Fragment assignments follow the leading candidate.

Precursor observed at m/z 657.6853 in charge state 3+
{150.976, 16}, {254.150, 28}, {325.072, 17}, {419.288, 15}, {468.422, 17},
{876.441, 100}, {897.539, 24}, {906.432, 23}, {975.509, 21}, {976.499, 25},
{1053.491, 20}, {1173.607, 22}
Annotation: {"254.150": "b3-H2O", "876.441": "y9", "975.509": "y10", "1173.607": "y12"}
First choice: ASLADGLAVPTVGGNSLETAK (confidence 60%) / another sequence or form (confidence 40%)

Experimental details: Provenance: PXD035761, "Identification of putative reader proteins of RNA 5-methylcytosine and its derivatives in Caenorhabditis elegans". The specimen is from Caenorhabditis elegans. Recorded for this sample: material: whole worm lysate, RNA bait pulldown; time: gravid adult; medium: NGM plates with E. coli HB101. Peptides were produced with trypsin as the protease. What were the spectra measured on? Q Exactive. Multiply charged fragments may be listed at their singly charged m/z, since the data were charge-deconvoluted.